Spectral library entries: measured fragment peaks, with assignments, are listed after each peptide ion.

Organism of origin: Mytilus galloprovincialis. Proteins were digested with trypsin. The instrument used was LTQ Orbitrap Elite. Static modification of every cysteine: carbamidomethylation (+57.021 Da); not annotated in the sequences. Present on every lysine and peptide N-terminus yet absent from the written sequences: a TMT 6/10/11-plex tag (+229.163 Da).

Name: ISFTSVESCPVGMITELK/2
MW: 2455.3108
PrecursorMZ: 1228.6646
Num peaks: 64
169.1339 5
170.7265 5
186.8278 5
197.1292 8
230.1701 100 whole tag
251.2479 50
253.2415 43
253.2541 50
254.1503 11 internal PVG
255.2482 50
255.2611 35
257.2548 48
259.2617 37
259.2745 50
285.0549 4
315.2598 14 a1+
328.2608 4
343.2538 19 b1+
376.2757 23 y1+
385.1899 12 internal PVGM
402.2916 6 a2+
429.5070 5
430.2872 26 b2+
485.3150 5
489.3602 14 y2+
529.5635 5
550.3627 5
555.2555 5
567.0363 7
577.3549 8 b3+
618.4047 5 y3+
636.3121 6
639.5876 5
670.0023 5
678.4048 17 b4+
719.4523 13 y4+
743.4928 6
747.4227 9 b5-H2O+
764.0140 5
765.4331 23 b5+
810.1226 6
836.5101 7 a6+
864.4970 9 b6+
896.7738 8
897.7542 6
985.1687 7
993.5484 9 b7+
1002.5384 7
1020.5941 12 y7+
1080.5691 16 b8+
1086.3234 5
1199.2112 9
1213.6075 9
1234.0063 6
1241.6030 13
1333.4700 8
1473.6752 7
1533.5071 6
1560.0348 10
1656.0084 8
1682.7419 10
1731.7498 10
1914.1564 10
1942.3937 10
Chance of being right: 99%